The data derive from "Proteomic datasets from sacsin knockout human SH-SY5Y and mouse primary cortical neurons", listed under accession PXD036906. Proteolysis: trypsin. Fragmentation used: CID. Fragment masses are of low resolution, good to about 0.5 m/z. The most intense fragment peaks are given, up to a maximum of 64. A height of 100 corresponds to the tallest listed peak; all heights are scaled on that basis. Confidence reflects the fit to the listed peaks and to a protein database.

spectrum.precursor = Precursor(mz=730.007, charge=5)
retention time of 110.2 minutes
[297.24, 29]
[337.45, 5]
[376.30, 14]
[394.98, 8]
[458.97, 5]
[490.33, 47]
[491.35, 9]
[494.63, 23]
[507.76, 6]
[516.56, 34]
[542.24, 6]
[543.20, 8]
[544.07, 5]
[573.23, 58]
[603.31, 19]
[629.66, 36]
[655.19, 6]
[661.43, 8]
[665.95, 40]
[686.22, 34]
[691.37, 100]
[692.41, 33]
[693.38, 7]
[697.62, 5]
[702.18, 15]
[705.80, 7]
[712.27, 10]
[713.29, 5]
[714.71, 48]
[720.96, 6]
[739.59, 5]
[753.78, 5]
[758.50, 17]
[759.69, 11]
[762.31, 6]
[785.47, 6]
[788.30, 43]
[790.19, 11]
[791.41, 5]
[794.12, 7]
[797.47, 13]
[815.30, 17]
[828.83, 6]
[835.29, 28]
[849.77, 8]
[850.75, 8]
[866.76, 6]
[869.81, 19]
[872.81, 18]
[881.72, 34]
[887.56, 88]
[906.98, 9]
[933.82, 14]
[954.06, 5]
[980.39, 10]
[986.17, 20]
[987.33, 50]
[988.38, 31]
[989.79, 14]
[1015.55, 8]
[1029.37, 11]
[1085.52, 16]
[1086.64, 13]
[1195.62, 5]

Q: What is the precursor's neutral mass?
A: Taking the proton mass 1.00728 off the m/z and then multiplying by 5 gives 3644.999 Da.

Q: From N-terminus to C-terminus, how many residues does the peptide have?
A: It has 29 residues.

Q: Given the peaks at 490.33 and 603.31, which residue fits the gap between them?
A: The difference is 112.98, which corresponds to leucine or isoleucine (L/I), residue mass 113.08.

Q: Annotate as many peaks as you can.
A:
376.30,y1
490.33,y2
603.31,y3
933.82,y14^2+
989.79,y15^2+
691.37,b4
987.33,b7
394.98,y5^2+ or b5^2+
788.30,y5 or b5
491.35,y2 iso1
692.41,b4 iso1
988.38,b7 iso1

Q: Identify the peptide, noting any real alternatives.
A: (tmt)-FQSVPAQPGQTSPLLQYFGILLDQGQLNK(tmt), probability 99%

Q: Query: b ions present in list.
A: b4 and b7.